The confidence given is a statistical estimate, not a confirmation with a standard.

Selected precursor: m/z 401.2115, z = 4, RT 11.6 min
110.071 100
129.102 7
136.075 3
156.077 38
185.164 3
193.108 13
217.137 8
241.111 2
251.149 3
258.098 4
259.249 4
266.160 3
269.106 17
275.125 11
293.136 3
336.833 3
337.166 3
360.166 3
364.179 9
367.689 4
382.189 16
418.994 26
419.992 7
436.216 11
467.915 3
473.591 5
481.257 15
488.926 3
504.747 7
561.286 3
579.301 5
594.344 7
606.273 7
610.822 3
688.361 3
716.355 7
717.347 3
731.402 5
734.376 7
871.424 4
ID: HMIVIHHKGGQAHH
Match confidence: 99%
PTMs: none; Precursor error: +0.7 ppm; Share of listed intensity explained: 72%; Bond coverage: 11 of 13; Taxon: Homo sapiens; Measured neutral mass: 1600.817 Da; Cleavage: one end was not made by the enzyme; Order taken from the database: G10-A12
Peak labels:
110.071	Imm-H
156.077	y1
269.106	b2
382.189	b3
481.257	b4
436.216	y8^2
275.125	y5^2
504.747	y9^2
734.376	y7
606.273	y6
594.344	b5
731.402	b6
367.689	y7^2
871.424	y8
266.160	internal-HK
561.286	y10^2
488.926	y13^3
610.822	y11^2
337.166	y9^3 M+1
717.347	y7-NH3
293.136	y2
251.149	internal-IH
336.833	y9^3
241.111	a2

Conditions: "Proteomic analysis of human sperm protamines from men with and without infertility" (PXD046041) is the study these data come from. This one is from Homo sapiens. Conditions of this sample: material: sperm; extract: acid-extracted protamines, gel bands of protamine 1 and 2. Proteolysis: chymotrypsin. The instrument used was Orbitrap Fusion Lumos.